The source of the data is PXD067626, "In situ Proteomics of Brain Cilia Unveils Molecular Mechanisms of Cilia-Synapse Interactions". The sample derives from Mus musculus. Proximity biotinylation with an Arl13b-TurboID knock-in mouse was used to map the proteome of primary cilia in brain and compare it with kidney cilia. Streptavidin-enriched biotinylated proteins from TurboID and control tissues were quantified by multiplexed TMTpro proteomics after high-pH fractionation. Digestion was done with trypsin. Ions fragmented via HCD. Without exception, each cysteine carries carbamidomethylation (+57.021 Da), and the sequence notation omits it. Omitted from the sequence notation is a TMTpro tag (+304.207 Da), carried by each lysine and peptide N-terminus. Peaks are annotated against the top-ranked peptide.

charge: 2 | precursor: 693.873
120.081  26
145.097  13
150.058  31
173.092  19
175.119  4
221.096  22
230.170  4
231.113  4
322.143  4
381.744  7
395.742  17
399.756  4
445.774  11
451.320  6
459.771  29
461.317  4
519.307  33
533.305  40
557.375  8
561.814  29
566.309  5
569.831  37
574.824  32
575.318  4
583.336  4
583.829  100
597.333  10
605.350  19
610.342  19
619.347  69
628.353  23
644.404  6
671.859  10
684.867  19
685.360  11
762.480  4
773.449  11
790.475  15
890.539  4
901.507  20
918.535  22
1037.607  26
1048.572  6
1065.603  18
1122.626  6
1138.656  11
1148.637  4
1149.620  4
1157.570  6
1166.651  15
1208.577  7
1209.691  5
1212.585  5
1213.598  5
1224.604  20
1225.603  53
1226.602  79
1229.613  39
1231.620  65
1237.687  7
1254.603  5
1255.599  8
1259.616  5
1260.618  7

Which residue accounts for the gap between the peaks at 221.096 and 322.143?
Gap 101.047: threonine (T), residue mass 101.048.

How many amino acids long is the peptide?
It contains 9 residues.

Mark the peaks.
- immonium F, 120.081
- TA-CO internal, 145.097
- y1, 150.058
- TA internal, 173.092
- y2, 221.096
- y3, 322.143
- b4^2+, 395.742
- b5^2+, 459.771
- b1, 461.317
- b6^2+, 533.305
- b2-NH3, 557.375
- b7-H2O^2+, 574.824
- b7-NH3^2+, 575.318
- b7^2+, 583.829
- b8-H2O^2+, 610.342
- b8^2+, 619.347
- b3-NH3, 644.404
- p-H2O^2+, 684.867
- p-NH3^2+, 685.360
- a4, 762.480
- b4-NH3, 773.449
- b4, 790.475
- a5, 890.539
- b5-NH3, 901.507
- b5, 918.535
- a6, 1037.607
- b6-NH3, 1048.572
- b6, 1065.603
- a7, 1138.656
- b7-H2O, 1148.637
- b7-NH3, 1149.620
- b7, 1166.651
- a8, 1209.691
- b8, 1237.687

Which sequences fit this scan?
RISEQFTAM
ID confidence: firm, 99%
Could also be: none

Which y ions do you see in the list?
y1, y2 and y3.

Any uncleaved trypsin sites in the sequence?
Total missed: 1 (after R1).

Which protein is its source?
Tubulin beta-3 chain (Tubb3, Q9ERD7), residues 380 to 388 (shared; other genes: 5).

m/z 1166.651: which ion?
m/z 1166.651 represents b7, namely the first 7 residues (RISEQFT), charge 1+.